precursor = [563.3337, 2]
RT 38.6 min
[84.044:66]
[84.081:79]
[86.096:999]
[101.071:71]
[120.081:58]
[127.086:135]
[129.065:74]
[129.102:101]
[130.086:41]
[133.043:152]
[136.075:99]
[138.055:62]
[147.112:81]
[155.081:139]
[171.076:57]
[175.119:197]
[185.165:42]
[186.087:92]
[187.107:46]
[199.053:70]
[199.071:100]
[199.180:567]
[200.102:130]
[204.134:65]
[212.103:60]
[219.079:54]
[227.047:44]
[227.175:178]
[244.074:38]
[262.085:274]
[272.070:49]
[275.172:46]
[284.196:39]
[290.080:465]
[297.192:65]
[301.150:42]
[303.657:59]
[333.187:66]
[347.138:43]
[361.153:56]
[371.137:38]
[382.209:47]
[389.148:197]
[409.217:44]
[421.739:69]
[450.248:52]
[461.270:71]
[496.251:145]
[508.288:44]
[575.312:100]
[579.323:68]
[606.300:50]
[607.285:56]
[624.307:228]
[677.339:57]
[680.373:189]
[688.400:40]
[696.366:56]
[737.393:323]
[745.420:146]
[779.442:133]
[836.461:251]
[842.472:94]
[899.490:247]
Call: ILGPGLNK(cm)AGK [75%] / another sequence or form [25%]
Measured neutral mass: 1124.653 Da
Assignments: 84.081 (immonium K-NH3), 86.096 (immonium L/I), 129.102 (y1-H2O), 130.086 (y1-NH3), 147.112 (y1), 187.107 (y2-NH3), 199.180 (a2), 204.134 (y2), 212.103 (internal GPG), 227.175 (b2), 275.172 (y3), 284.196 (b3), 382.209 (internal PGLN), 421.739 (y8^2), 450.248 (y9^2), 461.270 (y4), 575.312 (y5), 688.400 (y6), 745.420 (y7), 842.472 (y8), 899.490 (y9)

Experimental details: Species listed for the study: Caenorhabditis elegans and Homo sapiens. Cleaved with trypsin. Measured on Q Exactive HF (HCD).